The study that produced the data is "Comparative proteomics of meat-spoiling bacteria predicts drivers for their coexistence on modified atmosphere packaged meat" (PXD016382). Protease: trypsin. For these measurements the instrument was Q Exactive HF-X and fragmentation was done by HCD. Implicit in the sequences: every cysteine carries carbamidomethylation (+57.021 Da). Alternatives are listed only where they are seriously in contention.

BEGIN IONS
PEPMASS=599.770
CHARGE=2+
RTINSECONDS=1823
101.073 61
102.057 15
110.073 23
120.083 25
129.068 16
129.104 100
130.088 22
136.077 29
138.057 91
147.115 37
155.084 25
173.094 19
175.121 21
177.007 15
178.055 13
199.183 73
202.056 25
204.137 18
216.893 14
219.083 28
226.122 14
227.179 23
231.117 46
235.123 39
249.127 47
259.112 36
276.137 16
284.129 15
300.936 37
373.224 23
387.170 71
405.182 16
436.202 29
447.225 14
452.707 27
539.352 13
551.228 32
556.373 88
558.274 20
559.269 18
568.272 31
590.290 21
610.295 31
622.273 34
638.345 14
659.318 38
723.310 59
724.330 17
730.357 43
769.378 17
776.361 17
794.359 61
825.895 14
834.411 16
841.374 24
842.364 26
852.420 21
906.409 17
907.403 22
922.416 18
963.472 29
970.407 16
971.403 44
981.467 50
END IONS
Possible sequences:
1) EFQATADNM[Oxidation]R, secure, 99%
PTMs: oxidation on M9
Formula: C48H75N15O19S
Calculated mass: 1197.5084 Da
Backbone bonds with an ion: 7 of 9
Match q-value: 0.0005
Fragment annotation: [(175.12, "y1"), (436.20, "y3"), (551.23, "y4"), (622.27, "y5"), (723.31, "y6"), (794.36, "y7"), (922.42, "y8"), (405.18, "b3"), (558.27, "y5-CH4SO"), (659.32, "y6-CH4SO"), (730.36, "y7-CH4SO"), (776.36, "y7-H2O"), (452.71, "y8-H2O²⁺"), (259.11, "b2-H2O"), (387.17, "b3-H2O"), (559.27, "b5-H2O"), (102.06, "a1"), (249.13, "a2"), (101.07, "imm(Q)"), (120.08, "imm(F)")]